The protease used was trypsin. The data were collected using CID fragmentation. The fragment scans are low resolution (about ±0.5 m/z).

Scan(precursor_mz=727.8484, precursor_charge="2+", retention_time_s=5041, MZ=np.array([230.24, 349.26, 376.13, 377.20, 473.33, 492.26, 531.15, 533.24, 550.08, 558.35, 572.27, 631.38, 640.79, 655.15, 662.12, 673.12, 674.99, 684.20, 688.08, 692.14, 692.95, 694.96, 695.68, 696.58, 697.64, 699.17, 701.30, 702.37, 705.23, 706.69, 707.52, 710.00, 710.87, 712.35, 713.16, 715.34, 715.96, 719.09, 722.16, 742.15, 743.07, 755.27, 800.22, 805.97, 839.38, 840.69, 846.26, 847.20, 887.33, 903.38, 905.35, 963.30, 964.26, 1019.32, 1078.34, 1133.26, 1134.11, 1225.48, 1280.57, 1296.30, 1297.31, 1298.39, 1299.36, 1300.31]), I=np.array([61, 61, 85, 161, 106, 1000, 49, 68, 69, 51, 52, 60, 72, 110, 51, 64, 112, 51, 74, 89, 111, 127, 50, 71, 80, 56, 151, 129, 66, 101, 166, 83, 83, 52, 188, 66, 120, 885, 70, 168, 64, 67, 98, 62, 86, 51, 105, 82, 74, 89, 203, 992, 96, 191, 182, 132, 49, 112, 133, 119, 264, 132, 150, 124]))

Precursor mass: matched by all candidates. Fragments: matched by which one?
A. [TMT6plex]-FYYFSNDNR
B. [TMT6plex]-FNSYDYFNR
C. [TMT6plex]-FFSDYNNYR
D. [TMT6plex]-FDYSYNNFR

D, sequence [TMT6plex]-FDYSYNNFR.

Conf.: 99%
Peaks accounted for:
ion	m/z
y4	550.08
y5	713.16
y6	800.22
y7	963.30
y8	1078.34
b1	377.20
b2	492.26
b3	655.15
b4	742.15
b5	905.35
b6	1019.32
b7	1133.26
b8	1280.57
y4-NH3	533.24
y7-H2O++	473.33
b5-H2O	887.33
a1	349.26
precursor-H2O++	719.09
b4 iso1	743.07
y7 iso1	964.26
b7 iso1	1134.11